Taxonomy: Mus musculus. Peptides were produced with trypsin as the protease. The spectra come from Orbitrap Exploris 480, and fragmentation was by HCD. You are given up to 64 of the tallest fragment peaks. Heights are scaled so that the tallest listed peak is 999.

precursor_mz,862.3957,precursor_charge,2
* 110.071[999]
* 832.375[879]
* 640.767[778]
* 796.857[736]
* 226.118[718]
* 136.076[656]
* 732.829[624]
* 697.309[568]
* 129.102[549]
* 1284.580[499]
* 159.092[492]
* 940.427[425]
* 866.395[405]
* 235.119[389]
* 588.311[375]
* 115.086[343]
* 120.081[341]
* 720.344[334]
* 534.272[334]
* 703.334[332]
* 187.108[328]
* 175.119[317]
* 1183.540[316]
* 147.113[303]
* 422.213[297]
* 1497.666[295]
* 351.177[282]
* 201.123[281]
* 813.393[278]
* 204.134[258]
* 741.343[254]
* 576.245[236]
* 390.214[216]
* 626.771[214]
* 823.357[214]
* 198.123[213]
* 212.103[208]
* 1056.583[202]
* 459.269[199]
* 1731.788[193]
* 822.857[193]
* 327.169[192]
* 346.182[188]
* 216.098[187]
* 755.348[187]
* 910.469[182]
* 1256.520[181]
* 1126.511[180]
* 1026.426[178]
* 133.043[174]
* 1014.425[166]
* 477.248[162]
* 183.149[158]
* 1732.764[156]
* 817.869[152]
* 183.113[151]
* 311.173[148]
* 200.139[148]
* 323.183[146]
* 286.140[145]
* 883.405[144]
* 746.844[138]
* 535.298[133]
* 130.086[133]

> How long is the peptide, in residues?
The peptide has 15 residues.

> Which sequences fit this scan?
DVPQTGWGYWGSWGK
Probability correct: 99%

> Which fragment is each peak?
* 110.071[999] ?
* 832.375[879] ?
* 640.767[778] ?
* 796.857[736] ?
* 226.118[718] ?
* 136.076[656] imm(Y)
* 732.829[624] ?
* 697.309[568] ?
* 129.102[549] y1-18
* 1284.580[499] y11
* 159.092[492] imm(W)
* 940.427[425] y8
* 866.395[405] y7-17
* 235.119[389] ?
* 588.311[375] ?
* 115.086[343] ?
* 120.081[341] ?
* 720.344[334] y6
* 534.272[334] y5
* 703.334[332] ?
* 187.108[328] a2
* 175.119[317] ?
* 1183.540[316] y10
* 147.113[303] y1
* 422.213[297] ?
* 1497.666[295] ?
* 351.177[282] ?
* 201.123[281] ?
* 813.393[278] ?
* 204.134[258] y2
* 741.343[254] ?
* 576.245[236] ?
* 390.214[216] y3
* 626.771[214] ?
* 823.357[214] ?
* 198.123[213] ?
* 212.103[208] ?
* 1056.583[202] ?
* 459.269[199] ?
* 1731.788[193] ?
* 822.857[193] ?
* 327.169[192] int. PQT
* 346.182[188] ?
* 216.098[187] ?
* 755.348[187] y13^2+
* 910.469[182] ?
* 1256.520[181] ?
* 1126.511[180] y9
* 1026.426[178] ?
* 133.043[174] ?
* 1014.425[166] ?
* 477.248[162] y4
* 183.149[158] ?
* 1732.764[156] ?
* 817.869[152] ?
* 183.113[151] ?
* 311.173[148] ?
* 200.139[148] ?
* 323.183[146] ?
* 286.140[145] ?
* 883.405[144] y7
* 746.844[138] y13-17^2+
* 535.298[133] ?
* 130.086[133] y1-17